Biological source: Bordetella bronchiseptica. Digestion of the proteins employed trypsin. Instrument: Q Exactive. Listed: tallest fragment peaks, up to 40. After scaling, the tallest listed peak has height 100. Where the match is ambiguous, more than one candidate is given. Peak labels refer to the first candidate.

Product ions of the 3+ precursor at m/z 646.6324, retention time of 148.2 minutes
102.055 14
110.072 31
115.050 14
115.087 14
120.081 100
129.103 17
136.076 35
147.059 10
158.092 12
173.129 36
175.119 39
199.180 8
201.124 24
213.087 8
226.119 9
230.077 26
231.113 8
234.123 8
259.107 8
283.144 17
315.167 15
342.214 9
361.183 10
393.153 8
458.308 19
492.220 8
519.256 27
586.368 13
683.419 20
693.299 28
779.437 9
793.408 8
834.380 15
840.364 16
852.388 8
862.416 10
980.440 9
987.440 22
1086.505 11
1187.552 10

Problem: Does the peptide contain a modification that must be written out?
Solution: Yes, it is modified: propionamide on C13.

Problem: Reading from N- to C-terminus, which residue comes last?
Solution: Residue: arginine (R).

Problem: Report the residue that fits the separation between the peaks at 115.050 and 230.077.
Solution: Peak-to-peak difference 115.027; matches aspartate (D), residue mass 115.027.

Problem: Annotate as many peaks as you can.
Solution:
ion	m/z
imm. E	102.055
imm. H	110.072
b2	115.050
imm. F	120.081
y1-NH3	158.092
int TV-CO	173.129
y1	175.119
int TV	201.124
b3	230.077
y3	361.183
y5	519.256
y6	693.299
b9-H2O	834.380
y7	840.364
b9	852.388
y8	987.440
y9	1086.505
y10	1187.552

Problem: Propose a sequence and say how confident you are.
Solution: {"GGDIVGDHTVFFC(+71.04)GTGER": "90%"}

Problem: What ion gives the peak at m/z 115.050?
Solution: For m/z 115.050, the assignment is b2: the first 2 residues (GG), charge 1+.

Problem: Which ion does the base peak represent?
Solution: The ion observed at m/z 120.081 is imm. F. It represents the immonium ion of phenylalanine.

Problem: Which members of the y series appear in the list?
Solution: y1, y3, y5, y6, y7, y8, y9 and y10.